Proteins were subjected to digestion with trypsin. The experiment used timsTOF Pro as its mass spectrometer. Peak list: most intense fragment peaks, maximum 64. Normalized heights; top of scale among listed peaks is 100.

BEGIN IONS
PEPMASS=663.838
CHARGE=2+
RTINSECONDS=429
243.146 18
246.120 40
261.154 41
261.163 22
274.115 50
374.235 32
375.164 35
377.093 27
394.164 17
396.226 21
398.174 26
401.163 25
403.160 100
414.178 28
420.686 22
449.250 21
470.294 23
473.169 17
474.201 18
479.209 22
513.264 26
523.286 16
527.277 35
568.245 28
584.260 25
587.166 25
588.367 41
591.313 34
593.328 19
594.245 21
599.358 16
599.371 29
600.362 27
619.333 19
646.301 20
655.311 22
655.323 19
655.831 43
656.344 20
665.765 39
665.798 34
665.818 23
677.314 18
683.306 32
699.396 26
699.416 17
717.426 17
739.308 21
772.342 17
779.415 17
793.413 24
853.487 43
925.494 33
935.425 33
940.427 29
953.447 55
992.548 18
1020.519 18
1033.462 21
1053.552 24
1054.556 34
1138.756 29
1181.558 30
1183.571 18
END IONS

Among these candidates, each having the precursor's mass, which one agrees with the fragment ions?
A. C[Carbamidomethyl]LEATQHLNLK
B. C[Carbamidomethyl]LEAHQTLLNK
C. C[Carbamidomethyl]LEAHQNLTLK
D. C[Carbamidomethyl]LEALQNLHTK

Choose B, C[Carbamidomethyl]LEAHQTLLNK. Ion types: b and y; matched: 7 for A, 10 for B, 6 for C and 4 for D.

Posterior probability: 99%
Annotation:
261.154 y2
374.235 y3
588.367 y5
853.487 y7
1053.552 y9
527.277 y9^2+
274.115 b2
403.160 b3
474.201 b4
739.308 b6
420.686 b7^2+
953.447 b8
243.146 y2-H2O
470.294 y4-NH3
699.396 y6-NH3
935.425 b8-H2O
375.164 a3
655.323 precursor-NH3^2+